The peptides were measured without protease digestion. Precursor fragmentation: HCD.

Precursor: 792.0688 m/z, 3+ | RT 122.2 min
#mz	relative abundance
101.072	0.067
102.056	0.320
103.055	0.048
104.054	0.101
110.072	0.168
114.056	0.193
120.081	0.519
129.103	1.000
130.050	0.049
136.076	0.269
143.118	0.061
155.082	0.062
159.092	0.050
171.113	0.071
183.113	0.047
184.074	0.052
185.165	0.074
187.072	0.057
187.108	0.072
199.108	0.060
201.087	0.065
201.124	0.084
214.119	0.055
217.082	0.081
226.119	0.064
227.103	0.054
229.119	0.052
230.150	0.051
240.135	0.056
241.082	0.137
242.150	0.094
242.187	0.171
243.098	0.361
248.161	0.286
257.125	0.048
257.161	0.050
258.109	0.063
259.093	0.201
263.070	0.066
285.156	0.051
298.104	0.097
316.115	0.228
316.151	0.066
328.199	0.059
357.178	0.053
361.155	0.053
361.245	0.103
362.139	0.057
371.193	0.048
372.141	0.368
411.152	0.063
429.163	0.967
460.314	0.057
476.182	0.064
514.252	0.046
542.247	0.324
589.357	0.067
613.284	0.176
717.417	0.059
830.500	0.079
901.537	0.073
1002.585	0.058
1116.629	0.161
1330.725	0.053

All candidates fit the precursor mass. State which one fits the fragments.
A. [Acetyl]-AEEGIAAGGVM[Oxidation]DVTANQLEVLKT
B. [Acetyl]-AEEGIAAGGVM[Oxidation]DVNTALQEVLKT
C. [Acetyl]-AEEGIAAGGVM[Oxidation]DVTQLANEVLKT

[Acetyl]-AEEGIAAGGVM[Oxidation]DVNTALQEVLKT, choice B. Compare the matched b and y ions: 13 for A, 16 for B and 12 for C.

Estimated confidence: very high, 99%
Ions assigned: 248.161 (y2 +KT) | 361.245 (y3 +L) | 460.314 (y4 +V) | 589.357 (y5 +E) | 717.417 (y6 +Q) | 830.500 (y7 +L) | 901.537 (y8 +A) | 1002.585 (y9 +T) | 1116.629 (y10 +N) | 1330.725 (y12 +DV) | 114.056 (b1 +[Acetyl]-A) | 243.098 (b2 +E) | 372.141 (b3 +E) | 429.163 (b4 +G) | 542.247 (b5 +I) | 613.284 (b6 +A) | 102.056 (y1-H2O) | 230.150 (y2-H2O) | 411.152 (b4-H2O) | 514.252 (a5) | 143.118 (internal GI-CO) | 171.113 (internal GI) | 187.072 (internal EG) | 201.124 (internal EV-CO) | 214.119 (internal VN) | 229.119 (internal EV) | 241.082 (internal EE-H2O) | 242.150 (internal LQ) | 242.187 (internal LK) | 257.125 (internal AAGG) | 258.109 (internal QE) | 259.093 (internal EE) | 263.070 (internal M[Oxidation]D) | 285.156 (internal AGGV) | 298.104 (internal EEG-H2O) | 316.115 (internal EEG) | 357.178 (internal QEV) | 361.155 (internal GGVM[Oxidation]) | 362.139 (internal VM[Oxidation]D) | 371.193 (internal LQE) | 476.182 (internal M[Oxidation]DVN) | 101.072 (imm. Q) | 104.054 (imm. M)